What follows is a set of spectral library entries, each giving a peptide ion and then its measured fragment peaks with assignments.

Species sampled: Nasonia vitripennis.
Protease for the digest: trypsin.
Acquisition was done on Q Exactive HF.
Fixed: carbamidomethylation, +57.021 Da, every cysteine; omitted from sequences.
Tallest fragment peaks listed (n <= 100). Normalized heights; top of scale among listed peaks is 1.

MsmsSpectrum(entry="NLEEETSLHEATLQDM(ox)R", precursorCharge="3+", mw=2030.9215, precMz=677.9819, mz_array=np.array([147.112, 155.081, 155.118, 175.119, 180.101, 183.113, 187.071, 199.180, 200.105, 200.139, 201.122, 211.107, 215.139, 216.098, 217.129, 226.081, 227.174, 228.133, 229.118, 230.080, 243.109, 243.134, 244.093, 244.165, 258.154, 259.091, 261.125, 310.175, 314.144, 322.154, 328.161, 346.209, 357.175, 408.151, 425.175, 428.250, 432.218, 443.715, 500.734, 510.264, 521.277, 522.263, 538.259, 545.301, 555.290, 558.758, 565.242, 584.751, 660.331, 668.351, 668.838, 686.381, 692.341, 709.336, 714.421, 715.376, 742.367, 757.353, 773.857, 779.369, 786.399, 789.376, 799.466, 806.382, 826.355, 829.373, 831.398, 838.383, 850.404, 858.399, 861.900, 870.900, 876.475, 878.486, 886.424, 893.898, 902.903, 912.553, 915.446, 918.435, 941.425, 964.432, 979.438, 980.457, 981.446, 984.539, 1000.469, 1005.435, 1026.599, 1052.524, 1076.537, 1092.575, 1093.568, 1111.497, 1116.510, 1129.507, 1140.467, 1168.496, 1242.593, 1483.651]), intensity_array=np.array([0.11, 0.07, 0.12, 0.11, 0.24, 0.20, 0.04, 0.40, 0.22, 0.94, 0.10, 0.07, 0.08, 0.04, 0.07, 0.07, 0.31, 0.32, 0.07, 0.04, 0.07, 0.12, 0.10, 0.11, 0.18, 0.04, 0.11, 0.07, 0.04, 0.25, 0.08, 0.04, 0.17, 0.04, 0.13, 0.17, 0.08, 0.24, 0.04, 0.07, 0.12, 0.04, 0.15, 0.11, 0.13, 0.09, 0.07, 0.07, 0.15, 0.16, 0.04, 1.00, 0.04, 0.11, 0.07, 0.04, 0.13, 0.12, 0.10, 0.10, 0.14, 0.04, 0.74, 0.09, 0.09, 0.08, 0.09, 0.15, 0.16, 0.21, 0.11, 0.17, 0.07, 0.09, 0.83, 0.11, 0.30, 0.20, 0.08, 0.08, 0.04, 0.13, 0.16, 0.08, 0.04, 0.13, 0.32, 0.07, 0.31, 0.14, 0.04, 0.13, 0.21, 0.04, 0.17, 0.41, 0.04, 0.04, 0.07, 0.04]), label=["", "", "", "y1", "", "", "", "", "", "a2", "", "b2-NH3", "", "", "", "", "", "b2", "", "", "", "", "", "", "y2-CH4SO", "", "", "", "", "y2", "", "", "b3", "", "", "", "", "", "", "", "", "", "", "", "", "y9(2+)", "y4", "", "", "", "", "", "", "y12(2+)", "", "y6-CH4SO", "", "", "y13(2+)", "y6", "", "b14-H2O(2+)", "", "y14-CH4SO(2+)", "", "y14-H2O(2+)", "", "y14(2+)", "y7", "", "", "y15-CH4SO(2+)", "", "", "", "y15-H2O(2+)", "y15(2+)", "", "y8-CH4SO", "", "", "", "y8", "", "", "", "", "", "", "", "", "", "", "", "y9", "", "", "", "", ""])
Chance of being right: 99%

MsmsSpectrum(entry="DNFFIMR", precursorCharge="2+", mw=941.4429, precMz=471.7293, mz_array=np.array([70.029, 70.066, 72.081, 74.061, 78.490, 82.360, 84.045, 84.081, 86.097, 87.056, 88.040, 101.072, 102.055, 104.053, 107.718, 110.071, 112.087, 113.071, 115.051, 115.087, 116.071, 120.081, 129.102, 130.066, 130.086, 136.076, 143.045, 143.118, 147.113, 157.133, 158.092, 159.091, 167.046, 169.132, 170.056, 171.112, 174.070, 175.119, 183.113, 184.071, 185.055, 185.165, 195.040, 197.128, 199.180, 201.123, 202.082, 212.066, 213.050, 217.136, 229.118, 230.077, 233.164, 234.123, 245.091, 245.131, 255.146, 261.160, 267.149, 272.103, 289.133, 295.144, 306.159, 314.112, 330.679, 332.124, 342.107, 349.148, 360.120, 364.165, 374.147, 377.146, 377.220, 387.222, 397.190, 402.218, 408.225, 415.179, 419.243, 421.242, 454.215, 454.711, 461.177, 479.192, 502.188, 549.285, 566.311, 615.275, 643.409, 650.819, 660.351, 713.379, 773.436, 791.591]), intensity_array=np.array([0.02, 0.10, 0.12, 0.01, 0.01, 0.01, 0.02, 0.06, 0.67, 0.04, 0.28, 0.01, 0.02, 0.04, 0.01, 0.06, 0.01, 0.01, 0.01, 0.01, 0.02, 0.75, 0.09, 0.02, 0.05, 0.07, 0.09, 0.12, 0.07, 0.01, 0.05, 0.03, 0.02, 0.01, 0.02, 0.09, 0.01, 0.48, 0.01, 0.02, 0.28, 0.02, 0.17, 0.02, 0.04, 0.04, 0.19, 0.16, 0.20, 0.05, 0.01, 0.94, 0.06, 0.05, 0.02, 0.04, 0.02, 0.02, 0.11, 0.02, 0.17, 0.07, 0.38, 0.12, 0.02, 0.31, 0.07, 0.02, 0.07, 0.01, 0.04, 0.11, 0.02, 0.01, 0.02, 0.05, 0.02, 0.02, 1.00, 0.02, 0.01, 0.02, 0.10, 0.20, 0.06, 0.02, 0.89, 0.01, 0.02, 0.05, 0.07, 0.48, 0.01, 0.01]), label=["", "", "", "", "", "", "", "", "imm L/I", "imm N", "a1", "", "", "imm M", "", "", "imm R-NH3", "", "", "", "", "imm F", "", "", "", "", "", "", "", "", "y1-NH3", "", "", "", "", "", "", "y1", "", "", "", "", "", "", "", "", "a2", "b2-H2O", "b2-NH3", "IM-CO internal", "", "b2", "FI-CO internal", "", "", "IM internal", "", "FI internal", "FF-CO internal", "", "y2-NH3", "FF internal", "y2", "", "", "", "", "a3", "b3-NH3", "", "", "b3", "", "", "", "y3-NH3", "FFI internal", "", "y3", "", "", "", "", "", "", "y4-NH3", "y4", "", "", "", "", "y5", "", ""])
Chance of being right: 99%

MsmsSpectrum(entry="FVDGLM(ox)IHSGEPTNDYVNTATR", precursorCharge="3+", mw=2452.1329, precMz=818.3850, mz_array=np.array([171.113, 175.119, 199.107, 219.149, 235.145, 247.144, 251.148, 276.166, 286.139, 304.161, 313.147, 347.202, 362.172, 411.161, 414.161, 428.179, 433.176, 448.254, 504.280, 545.270, 546.260, 562.294, 564.802, 568.285, 602.326, 617.790, 619.318, 626.300, 655.318, 661.362, 679.311, 683.317, 704.387, 770.348, 771.378, 809.362, 815.405, 815.858, 822.374, 823.371, 824.424, 831.381, 841.388, 887.915, 889.470, 892.417, 893.407, 903.468, 914.497, 929.440, 939.451, 953.458, 956.410, 961.439, 1005.978, 1014.491, 1017.979, 1018.481, 1037.472, 1046.484, 1053.493, 1055.477, 1062.995, 1063.487, 1068.483, 1072.004, 1086.482, 1086.996, 1095.004, 1097.531, 1104.007, 1112.508, 1121.526, 1128.593, 1136.524, 1137.512, 1138.542, 1144.550, 1145.032, 1145.519, 1153.541, 1154.542, 1164.526, 1174.560, 1202.549, 1204.553, 1233.574, 1234.571, 1251.595, 1268.568, 1380.623, 1382.653, 1383.595, 1384.576, 1437.661, 1438.644, 1507.676, 1524.692, 1526.673, 1661.758]), intensity_array=np.array([0.02, 0.06, 0.03, 1.00, 0.02, 0.23, 0.02, 0.03, 0.04, 0.02, 0.02, 0.05, 0.08, 0.05, 0.03, 0.08, 0.06, 0.07, 0.02, 0.03, 0.02, 0.31, 0.02, 0.01, 0.07, 0.02, 0.01, 0.15, 0.04, 0.29, 0.01, 0.08, 0.02, 0.04, 0.02, 0.01, 0.02, 0.01, 0.02, 0.03, 0.29, 0.13, 0.05, 0.04, 0.02, 0.06, 0.03, 0.02, 0.09, 0.06, 0.20, 0.01, 0.17, 0.09, 0.02, 0.06, 0.01, 0.04, 0.04, 0.12, 0.25, 0.07, 0.04, 0.07, 0.02, 0.21, 0.02, 0.04, 0.12, 0.01, 0.39, 0.02, 0.02, 0.05, 0.02, 0.02, 0.06, 0.01, 0.02, 0.02, 0.05, 0.13, 0.02, 0.02, 0.22, 0.06, 0.02, 0.02, 0.31, 0.02, 0.02, 0.01, 0.06, 0.02, 0.11, 0.06, 0.02, 0.17, 0.05, 0.08]), label=["GL internal", "y1", "PT internal", "a2", "", "b2", "IH internal", "y2", "DGL internal", "", "", "y3", "b3", "HSGE internal", "", "PTND internal", "DGLM(ox) internal", "y4", "", "y5-NH3", "", "y5", "", "", "", "y11-NH3(2+)", "", "y11(2+)", "", "y6", "b6", "", "", "", "", "", "", "", "y15-H2O(2+)", "", "y7", "y15(2+)", "", "y16(2+)", "", "", "", "", "", "y17-CH4SO(2+)", "y8", "", "", "y17(2+)", "", "y19-CH4SO(2+)", "y18(2+)", "", "", "y19(2+)", "y9", "", "", "", "", "y20-CH4SO(2+)", "", "", "y20-H2O(2+)", "", "y20(2+)", "", "", "", "y10-H2O", "y10-NH3", "", "", "y21-NH3(2+)", "", "y21(2+)", "y10", "", "a11", "b11", "", "y11-H2O", "y11-NH3", "y11", "", "y12", "b13-H2O", "", "", "y13", "", "y14-NH3", "y14", "", "y15"])
Chance of being right: 99%

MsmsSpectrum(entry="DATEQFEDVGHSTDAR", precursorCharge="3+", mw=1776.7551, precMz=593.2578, mz_array=np.array([129.065, 129.102, 130.087, 136.076, 140.071, 141.066, 143.081, 143.117, 147.112, 157.133, 159.076, 161.092, 171.077, 171.113, 171.149, 173.129, 175.119, 183.149, 185.091, 185.128, 187.071, 189.087, 197.128, 201.122, 203.103, 210.026, 213.087, 216.098, 224.104, 226.119, 228.135, 231.095, 233.164, 239.095, 240.098, 240.133, 242.113, 244.166, 245.077, 246.156, 258.108, 270.108, 277.118, 278.114, 285.009, 288.119, 299.060, 338.181, 343.664, 355.070, 359.157, 372.175, 387.164, 390.210, 392.145, 399.151, 421.708, 451.266, 461.248, 462.240, 479.222, 490.238, 498.193, 534.741, 543.743, 549.261, 553.316, 574.332, 580.309, 617.276, 651.346, 661.280, 664.301, 672.285, 672.796, 673.289, 681.302, 686.322, 704.371, 736.817, 737.335, 743.343, 744.331, 745.826, 782.385, 796.354, 797.892, 831.455, 832.440, 842.418, 893.413, 910.444, 957.439, 959.492, 988.386, 997.480, 1086.479, 1099.433, 1233.529, 1234.555]), intensity_array=np.array([0.08, 0.73, 0.12, 0.33, 0.06, 0.09, 0.09, 0.08, 0.20, 0.33, 0.55, 0.17, 0.08, 0.07, 0.06, 0.10, 0.40, 0.07, 0.08, 0.15, 0.37, 0.16, 0.06, 0.12, 0.21, 0.05, 0.14, 0.18, 0.06, 0.08, 0.06, 0.17, 0.07, 0.09, 0.11, 0.13, 0.09, 0.06, 0.06, 1.00, 0.14, 0.22, 0.05, 0.05, 0.11, 0.12, 0.06, 0.09, 0.11, 0.36, 0.09, 0.10, 0.06, 0.09, 0.12, 0.13, 0.14, 0.12, 0.21, 0.13, 0.12, 0.06, 0.05, 0.08, 0.12, 0.38, 0.19, 0.16, 0.23, 0.34, 0.46, 0.06, 0.06, 0.13, 0.35, 0.19, 0.13, 0.18, 0.09, 0.08, 0.07, 0.51, 0.18, 0.09, 0.50, 0.13, 0.13, 0.06, 0.08, 0.18, 0.07, 0.15, 0.17, 0.06, 0.08, 0.31, 0.16, 0.08, 0.09, 0.06]), label=["", "", "", "", "", "", "", "", "", "", "a2", "", "", "", "", "", "y1", "", "", "", "b2", "", "", "", "", "", "", "", "", "", "", "", "", "", "", "", "", "", "", "y2", "", "b3-H2O", "", "", "", "b3", "", "", "y6(2+)", "", "TEQ internal", "y7(2+)", "", "", "FED internal", "b4-H2O", "y8(2+)", "", "", "", "y9(2+)", "", "", "y10-H2O(2+)", "y10(2+)", "y5", "", "", "", "y11(2+)", "", "", "", "", "y12-NH3(2+)", "", "y12(2+)", "y6", "", "y13-H2O(2+)", "", "y7", "", "y13(2+)", "", "y14(2+)", "", "", "", "y8", "", "", "y9", "", "", "", "y10", "", "", ""])
Chance of being right: 99%

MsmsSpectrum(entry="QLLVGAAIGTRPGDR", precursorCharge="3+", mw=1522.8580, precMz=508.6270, mz_array=np.array([110.072, 112.087, 120.081, 129.066, 129.102, 130.086, 133.042, 136.064, 136.076, 138.054, 141.065, 143.117, 147.113, 157.133, 159.077, 159.113, 169.097, 169.134, 171.148, 173.128, 175.119, 183.113, 183.149, 185.127, 185.165, 187.107, 187.144, 193.097, 196.144, 197.128, 199.180, 200.102, 200.138, 201.123, 211.145, 213.159, 214.155, 215.138, 217.136, 219.078, 224.139, 225.122, 227.176, 228.133, 233.127, 242.149, 244.165, 249.159, 254.149, 262.120, 267.114, 277.154, 285.190, 289.161, 299.170, 302.457, 310.210, 337.225, 338.206, 355.233, 379.696, 409.280, 421.991, 436.238, 436.744, 444.219, 450.246, 469.784, 471.757, 502.622, 520.272, 520.769, 535.788, 552.302, 567.253, 576.811, 585.322, 616.380, 627.345, 641.864, 652.278, 653.794, 688.360, 690.366, 698.396, 703.351, 722.362, 741.366, 745.413, 770.453, 801.463, 816.458, 832.432, 854.453, 896.463, 903.492, 995.523, 996.507, 1053.551, 1108.606]), intensity_array=np.array([0.09, 0.02, 0.13, 0.05, 0.19, 0.05, 0.01, 0.01, 0.21, 0.04, 0.03, 0.02, 0.10, 0.04, 0.02, 0.01, 0.01, 0.04, 0.01, 0.06, 0.26, 0.03, 0.02, 0.01, 0.10, 0.04, 0.04, 0.02, 0.23, 0.15, 0.03, 0.04, 0.02, 0.07, 0.01, 0.02, 0.19, 0.04, 0.02, 0.01, 0.15, 0.04, 0.02, 0.04, 0.01, 0.13, 0.04, 0.04, 0.04, 0.01, 0.04, 0.01, 0.01, 0.04, 0.02, 0.02, 0.02, 0.07, 0.10, 0.09, 0.02, 0.01, 0.02, 0.01, 0.01, 0.10, 0.02, 0.05, 0.05, 0.26, 0.01, 0.02, 1.00, 0.02, 0.01, 0.04, 0.65, 0.06, 0.01, 0.71, 0.01, 0.02, 0.05, 0.03, 0.05, 0.04, 0.03, 0.09, 0.04, 0.03, 0.01, 0.10, 0.02, 0.01, 0.06, 0.07, 0.03, 0.01, 0.01, 0.04]), label=["", "imm R-NH3", "", "GA internal", "", "", "", "", "", "", "GT-H2O internal", "", "", "AI-CO internal", "GT internal", "", "", "", "", "", "y1", "", "", "AI internal", "LV-CO internal", "", "", "", "", "", "LL-CO internal", "GAA internal", "", "", "", "LV internal", "a2", "", "", "", "b2-H2O", "b2-NH3", "LL internal", "VGA internal", "", "b2", "", "", "", "", "", "", "", "", "VGAA internal", "", "", "b3-H2O", "b3-NH3", "b3", "y7(2+)", "", "", "y8(2+)", "y8(2+) M+1", "y4", "", "", "y9(2+)", "precursor-H2O(3+)", "", "", "y11(2+)", "", "", "y12-NH3(2+)", "y12(2+)", "", "", "y13(2+)", "", "", "", "", "", "", "", "y7-NH3", "", "", "", "", "", "y8-NH3", "", "", "", "", "y11-NH3", ""])
Chance of being right: 99%